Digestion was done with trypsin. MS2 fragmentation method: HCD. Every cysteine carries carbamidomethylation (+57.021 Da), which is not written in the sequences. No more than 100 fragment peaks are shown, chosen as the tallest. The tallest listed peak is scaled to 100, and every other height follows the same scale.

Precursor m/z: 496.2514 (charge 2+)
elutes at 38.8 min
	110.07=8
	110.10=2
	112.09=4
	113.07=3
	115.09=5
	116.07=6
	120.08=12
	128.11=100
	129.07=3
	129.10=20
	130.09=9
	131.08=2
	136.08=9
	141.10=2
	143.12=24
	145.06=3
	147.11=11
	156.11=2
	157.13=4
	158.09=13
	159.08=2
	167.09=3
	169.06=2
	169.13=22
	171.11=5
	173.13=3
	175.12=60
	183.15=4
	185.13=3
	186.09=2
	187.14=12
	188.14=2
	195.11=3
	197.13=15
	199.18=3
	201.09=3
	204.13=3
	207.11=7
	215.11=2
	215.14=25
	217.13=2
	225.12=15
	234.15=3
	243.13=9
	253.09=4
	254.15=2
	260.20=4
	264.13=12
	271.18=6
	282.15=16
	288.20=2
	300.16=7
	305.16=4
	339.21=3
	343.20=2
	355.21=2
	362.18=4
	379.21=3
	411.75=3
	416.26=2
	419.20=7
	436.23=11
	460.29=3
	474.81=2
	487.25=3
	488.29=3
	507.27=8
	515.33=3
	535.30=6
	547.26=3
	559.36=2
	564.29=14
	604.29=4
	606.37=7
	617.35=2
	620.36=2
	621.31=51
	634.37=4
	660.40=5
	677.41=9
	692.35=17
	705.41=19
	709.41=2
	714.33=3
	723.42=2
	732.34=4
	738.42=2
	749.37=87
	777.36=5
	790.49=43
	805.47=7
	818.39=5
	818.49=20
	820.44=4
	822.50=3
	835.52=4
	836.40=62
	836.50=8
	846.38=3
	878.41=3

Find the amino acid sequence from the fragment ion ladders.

The precursor, m/z 496.2514 with charge state 2+, has neutral mass 990.488 Da.

y ladder as read from the C-terminus, with water plus a proton (19.018) as the base:
y1 175.12: +156.10 = R
y3 379.21: +204.09 = maybe F + G; order not shown
y4 436.23: +57.02 = G
y5 507.27: +71.04 = A
y6 564.29: +57.02 = G
y7 621.31: +57.02 = G
y8 692.35: +71.04 = A
y9 749.37: +57.02 = G
y10 836.40: +87.03 = S
From the final y ion to the full peptide (MH+): 155.10 = L/I with the terminal +42.01

b series, reading in from the N-terminus, initial value a proton (1.007):
b2 243.13: +242.12 = maybe E + L/I, or K + N; order not shown
b3 300.16: +57.03 = G

From these steps alone: (ac)-LSGAGGAG[gap 204.09]R. Read L as L or I.

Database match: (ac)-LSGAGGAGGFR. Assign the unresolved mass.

The gap of 204.09 is GF, calculated 204.090.
Total: 990.488 Da calculated, 990.488 Da from the precursor.

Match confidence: almost certain, 99%
Interpreted peaks:
mz,ion
128.11,a(1)
749.37,y(9)
836.40,y(10)
175.12,y(1)
621.31,y(7)
215.14,a(2)
692.35,y(8)
282.15,b(3)-H2O
225.12,b(2)-H2O
564.29,y(6)
158.09,y(1)-NH3
120.08,imm. F
436.23,y(4)
243.13,b(2)
507.27,y(5)
419.20,y(4)-NH3
300.16,b(3)
818.39,y(10)-H2O
604.29,y(7)-NH3
362.18,y(3)-NH3
732.34,y(9)-NH3
112.09,imm. R-NH3
305.16,y(2)-NH3
547.26,y(6)-NH3
129.07,internal GA
145.06,internal SG
487.25,p-H2O++
379.21,y(3)
186.09,internal GAG